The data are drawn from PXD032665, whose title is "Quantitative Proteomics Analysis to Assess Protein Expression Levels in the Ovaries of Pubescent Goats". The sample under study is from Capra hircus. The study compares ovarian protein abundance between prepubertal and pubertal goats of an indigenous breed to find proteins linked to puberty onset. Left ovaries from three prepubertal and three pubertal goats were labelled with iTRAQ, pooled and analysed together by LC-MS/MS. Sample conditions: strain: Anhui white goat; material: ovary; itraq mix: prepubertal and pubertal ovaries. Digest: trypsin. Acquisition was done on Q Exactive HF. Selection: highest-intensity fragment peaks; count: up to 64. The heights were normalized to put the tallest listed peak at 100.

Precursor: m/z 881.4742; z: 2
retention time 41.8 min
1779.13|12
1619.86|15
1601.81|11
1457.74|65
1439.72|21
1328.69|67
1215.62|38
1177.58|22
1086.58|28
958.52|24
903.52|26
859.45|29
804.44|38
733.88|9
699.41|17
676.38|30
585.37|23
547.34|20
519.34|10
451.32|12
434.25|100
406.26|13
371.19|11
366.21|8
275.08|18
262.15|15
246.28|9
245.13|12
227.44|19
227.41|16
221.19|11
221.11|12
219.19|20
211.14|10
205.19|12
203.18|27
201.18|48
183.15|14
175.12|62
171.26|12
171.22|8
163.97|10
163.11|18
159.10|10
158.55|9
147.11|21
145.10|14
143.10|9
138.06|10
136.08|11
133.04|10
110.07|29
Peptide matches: {"[iTRAQ8plex]-ELEQVC[Carbamidomethyl]NPIISR": "high"}
Elemental formula: C68[13C]7H128N21[15N]O24S | Calculated mass: 1760.9398 Da | Precursor error: -3.4 ppm | Intensity explained: 57% | Backbone bonds with an ion: 9 of 11 | Measured neutral mass: 1760.934 Da
Annotation: 133.04 -> imm(C(cam)), 175.12 -> y1, 183.15 -> internal PI-CO, 211.14 -> internal PI, 245.13 -> y2-NH3, 262.15 -> y2, 275.08 -> internal C[Carbamidomethyl]N, 371.19 -> internal LEQ, 406.26 -> a1, 434.25 -> b1, 519.34 -> a2, 547.34 -> b2, 585.37 -> y5, 676.38 -> b3, 699.41 -> y6, 804.44 -> b4, 859.45 -> y7, 903.52 -> b5, 958.52 -> y8, 1086.58 -> y9, 1177.58 -> b7, 1215.62 -> y10, 1328.69 -> y11